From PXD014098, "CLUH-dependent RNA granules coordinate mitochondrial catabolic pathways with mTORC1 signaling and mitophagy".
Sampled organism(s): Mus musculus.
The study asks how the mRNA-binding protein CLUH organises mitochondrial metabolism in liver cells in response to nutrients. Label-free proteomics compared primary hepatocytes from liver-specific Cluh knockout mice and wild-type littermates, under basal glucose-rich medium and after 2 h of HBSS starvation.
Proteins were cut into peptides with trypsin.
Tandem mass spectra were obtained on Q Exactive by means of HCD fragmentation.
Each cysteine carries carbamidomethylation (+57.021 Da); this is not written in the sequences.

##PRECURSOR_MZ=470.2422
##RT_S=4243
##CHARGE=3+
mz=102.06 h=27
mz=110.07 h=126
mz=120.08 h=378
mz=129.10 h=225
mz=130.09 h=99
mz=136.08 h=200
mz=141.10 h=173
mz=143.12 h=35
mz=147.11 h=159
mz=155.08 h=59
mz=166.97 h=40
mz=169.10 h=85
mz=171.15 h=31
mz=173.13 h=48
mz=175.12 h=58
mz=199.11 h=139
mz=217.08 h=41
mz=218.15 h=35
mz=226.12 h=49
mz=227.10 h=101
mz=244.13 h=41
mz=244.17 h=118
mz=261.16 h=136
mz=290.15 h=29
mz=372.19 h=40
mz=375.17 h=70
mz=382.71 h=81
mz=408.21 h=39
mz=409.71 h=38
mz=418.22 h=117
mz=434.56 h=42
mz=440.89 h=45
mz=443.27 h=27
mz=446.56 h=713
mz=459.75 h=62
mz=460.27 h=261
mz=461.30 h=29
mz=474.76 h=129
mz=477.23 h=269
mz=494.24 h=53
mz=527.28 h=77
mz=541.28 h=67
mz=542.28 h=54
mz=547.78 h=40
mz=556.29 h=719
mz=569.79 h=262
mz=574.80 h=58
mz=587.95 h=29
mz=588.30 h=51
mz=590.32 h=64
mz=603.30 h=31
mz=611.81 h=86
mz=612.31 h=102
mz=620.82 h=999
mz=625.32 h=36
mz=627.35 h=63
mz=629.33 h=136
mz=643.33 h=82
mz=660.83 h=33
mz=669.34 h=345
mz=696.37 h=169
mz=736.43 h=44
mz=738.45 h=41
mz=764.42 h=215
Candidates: {"APEYLHRFYGR": "99%"}
Formula: C66H93N19O16 | Precursor mass error: +0.0 ppm | Bond coverage: 7 of 10 | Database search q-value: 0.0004 | Protein: Ras GTPase-activating protein-binding protein 2 (G3bp2, P97379) | Position in protein: 26-36 | Neutral mass: 1407.705 Da | Order not fixed by the main ion series: H6-R7, F8-G10
Labelled peaks:
y9++: 620.82
y8++: 556.29
y10+++: 446.56
immonium F: 120.08
y10++: 669.34
immonium Y: 136.08
a2: 141.10
internal PE-CO: 199.11
y7++: 474.76
immonium H: 110.07
y6++: 418.22
y9-NH3++: 612.31
internal PE: 227.10
y9-H2O++: 611.81
b2: 169.10
y1: 175.12
y4: 542.28
y8-NH3++: 547.78
y6-NH3++: 409.71
y10-NH3++: 660.83
immonium E: 102.06